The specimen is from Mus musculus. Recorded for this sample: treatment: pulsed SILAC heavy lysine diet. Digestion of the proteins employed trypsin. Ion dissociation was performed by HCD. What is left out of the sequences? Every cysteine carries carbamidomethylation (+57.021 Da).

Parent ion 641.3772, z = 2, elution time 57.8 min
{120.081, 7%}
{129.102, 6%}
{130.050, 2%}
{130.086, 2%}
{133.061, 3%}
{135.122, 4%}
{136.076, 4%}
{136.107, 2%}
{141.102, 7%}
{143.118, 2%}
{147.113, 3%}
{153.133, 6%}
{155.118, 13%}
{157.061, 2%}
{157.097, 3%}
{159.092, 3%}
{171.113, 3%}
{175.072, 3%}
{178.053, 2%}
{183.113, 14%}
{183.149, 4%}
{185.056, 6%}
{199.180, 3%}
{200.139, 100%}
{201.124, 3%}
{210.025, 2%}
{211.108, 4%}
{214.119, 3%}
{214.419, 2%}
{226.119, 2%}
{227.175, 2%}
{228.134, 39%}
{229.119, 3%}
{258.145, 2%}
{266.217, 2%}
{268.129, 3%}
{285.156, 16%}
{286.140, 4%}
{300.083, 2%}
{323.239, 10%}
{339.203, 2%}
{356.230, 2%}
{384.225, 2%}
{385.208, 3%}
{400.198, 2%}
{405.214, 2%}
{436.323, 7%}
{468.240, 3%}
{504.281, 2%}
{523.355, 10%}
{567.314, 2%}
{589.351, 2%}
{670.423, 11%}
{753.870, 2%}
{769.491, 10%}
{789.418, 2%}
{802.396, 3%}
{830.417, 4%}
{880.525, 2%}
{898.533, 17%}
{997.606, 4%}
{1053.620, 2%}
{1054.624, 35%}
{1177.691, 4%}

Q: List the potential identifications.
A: NIGVEVFSLGIK[Label:13C(6)]
Match confidence: 0.99
Alternative assignments: n/a

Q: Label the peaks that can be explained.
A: 200.139 [a2+], 228.134 [b2+], 1054.624 [y10+], 898.533 [y8+], 285.156 [b3+], 183.113 [internal SL-H2O], 670.423 [y6+], 769.491 [y7+], 323.239 [y3+], 523.355 [y5+], 120.081 [F immonium], 436.323 [y4+], 153.133 [y1+], 129.102 [internal GV-CO], 997.606 [y9+], 286.140 [internal GVE], 211.108 [b2-NH3+], 135.122 [y1-H2O+], 157.097 [internal GV], 385.208 [internal GVEV], 171.113 [internal IG], 201.124 [internal SL], 268.129 [b3-NH3+], 229.119 [internal VE], 136.107 [y1-NH3+], 356.230 [a4+], 266.217 [y2+], 880.525 [y8-H2O+], 405.214 [internal FSLG], 143.118 [internal IG-CO], 384.225 [b4+], 258.145 [internal SLG]